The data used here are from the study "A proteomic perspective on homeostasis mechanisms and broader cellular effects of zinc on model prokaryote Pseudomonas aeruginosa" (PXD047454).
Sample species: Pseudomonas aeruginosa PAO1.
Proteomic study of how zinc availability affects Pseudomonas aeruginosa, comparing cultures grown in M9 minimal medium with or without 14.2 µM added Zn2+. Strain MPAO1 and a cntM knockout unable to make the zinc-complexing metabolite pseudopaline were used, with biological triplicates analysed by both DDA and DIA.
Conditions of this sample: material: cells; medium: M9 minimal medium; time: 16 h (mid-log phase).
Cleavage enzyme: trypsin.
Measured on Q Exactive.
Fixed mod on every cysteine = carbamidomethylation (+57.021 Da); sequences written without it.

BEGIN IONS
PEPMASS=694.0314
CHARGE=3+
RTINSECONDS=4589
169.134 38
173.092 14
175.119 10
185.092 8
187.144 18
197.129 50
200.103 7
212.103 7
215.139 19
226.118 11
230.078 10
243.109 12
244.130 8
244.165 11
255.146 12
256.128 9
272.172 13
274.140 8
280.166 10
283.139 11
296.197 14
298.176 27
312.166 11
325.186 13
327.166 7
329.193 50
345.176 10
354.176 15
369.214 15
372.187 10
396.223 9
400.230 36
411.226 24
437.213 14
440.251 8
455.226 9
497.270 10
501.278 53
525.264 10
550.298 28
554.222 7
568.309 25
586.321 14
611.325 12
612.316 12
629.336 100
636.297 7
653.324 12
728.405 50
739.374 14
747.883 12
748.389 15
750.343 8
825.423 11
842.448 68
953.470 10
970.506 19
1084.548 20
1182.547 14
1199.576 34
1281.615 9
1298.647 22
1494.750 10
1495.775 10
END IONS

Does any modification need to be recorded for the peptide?
Negative.

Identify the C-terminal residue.
Arginine (R).

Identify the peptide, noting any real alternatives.
LTTAAGAPVVDNQNVQTAGPR
ID confidence: 99%
Also possible: none

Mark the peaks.
175.119,y1
272.172,y2
329.193,y3
400.230,y4
501.278,y5
629.336,y6
728.405,y7
842.448,y8
970.506,y9
1084.548,y10
1199.576,y11
1298.647,y12
747.883,y14 2+
215.139,b2
586.321,b7
255.146,y2-NH3
312.166,y3-NH3
611.325,y6-H2O
612.316,y6-NH3
825.423,y8-NH3
1182.547,y11-NH3
1281.615,y12-NH3
739.374,y14-NH3 2+
197.129,b2-H2O
298.176,b3-H2O
369.214,b4-H2O
440.251,b5-H2O
497.270,b6-H2O
568.309,b7-H2O
187.144,a2
173.092,internal TA
200.103,internal AAG
226.118,internal GAP
230.078,internal DN
243.109,internal NQ
244.130,internal TAA
256.128,internal TTA-H2O
274.140,internal TTA
296.197,internal PVV
325.186,internal GAPV
327.166,internal TAGP
345.176,internal TTAA
411.226,internal PVVD
525.264,internal PVVDN
653.324,internal PVVDNQ
748.389,y14 2+ iso1

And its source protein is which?
Catalase A (katA, O52762), residues 7 to 27.